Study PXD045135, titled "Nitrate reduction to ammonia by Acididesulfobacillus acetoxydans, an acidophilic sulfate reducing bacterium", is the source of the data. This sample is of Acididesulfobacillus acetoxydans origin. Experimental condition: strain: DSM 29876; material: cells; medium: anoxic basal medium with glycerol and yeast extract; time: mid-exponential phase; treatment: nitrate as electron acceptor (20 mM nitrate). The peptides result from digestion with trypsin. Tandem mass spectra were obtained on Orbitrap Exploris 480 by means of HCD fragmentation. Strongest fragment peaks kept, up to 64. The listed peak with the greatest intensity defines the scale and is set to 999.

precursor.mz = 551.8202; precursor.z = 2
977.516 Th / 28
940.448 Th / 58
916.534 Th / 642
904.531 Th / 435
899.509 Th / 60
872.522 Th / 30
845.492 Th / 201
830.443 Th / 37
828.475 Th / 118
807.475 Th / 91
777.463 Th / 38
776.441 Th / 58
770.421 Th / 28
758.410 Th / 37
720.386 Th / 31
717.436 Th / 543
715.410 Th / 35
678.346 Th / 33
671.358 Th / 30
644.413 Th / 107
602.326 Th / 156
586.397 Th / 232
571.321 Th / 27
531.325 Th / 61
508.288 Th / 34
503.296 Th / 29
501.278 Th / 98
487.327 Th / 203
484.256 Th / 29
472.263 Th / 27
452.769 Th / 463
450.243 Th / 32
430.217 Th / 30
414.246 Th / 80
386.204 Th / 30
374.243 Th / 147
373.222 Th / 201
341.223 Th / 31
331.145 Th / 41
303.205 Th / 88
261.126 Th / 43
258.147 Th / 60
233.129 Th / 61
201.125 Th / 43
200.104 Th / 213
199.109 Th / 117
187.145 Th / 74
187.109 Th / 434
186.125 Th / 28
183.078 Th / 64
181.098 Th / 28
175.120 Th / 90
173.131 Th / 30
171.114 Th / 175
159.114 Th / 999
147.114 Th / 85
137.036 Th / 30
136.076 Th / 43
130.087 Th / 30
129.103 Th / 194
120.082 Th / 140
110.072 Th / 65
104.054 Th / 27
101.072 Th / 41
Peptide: SVAQMVLAGVK
Estimated probability: 99%
Alternatives: n/a
Calculated monoisotopic mass: 1101.6216 Da
Source protein: Carbamoyltransferase (DEACI_1593, A0A8S0W3G1)
Precursor neutral mass: 1101.626 Da
Peak assignments: 159.114 a2, 916.534 y9, 717.436 y7, 187.109 b2, 586.397 y6, 200.104 internal AQ, 487.327 y5, 845.492 y8, 129.103 y1-H2O, 171.114 internal VA, 374.243 y4, 828.475 y8-NH3, 303.205 y3, 147.114 y1, 258.147 b3, 899.509 y9-NH3, 101.072 imm(Q), 331.145 internal AQM, 341.223 internal VLAG, 130.087 y1-NH3, 430.217 internal VAQM, 386.204 b4, 472.263 internal QMVL, 104.054 imm(M)
Another precursor seems to contribute: GKYTVEFDLTQPTR [z=3] - 175.120 y1, 186.125 b2, 373.222 y3, 501.278 y4, 602.326 y5, 678.346 b6, 715.410 y6, 830.443 y7, 940.448 b8, 977.516 y8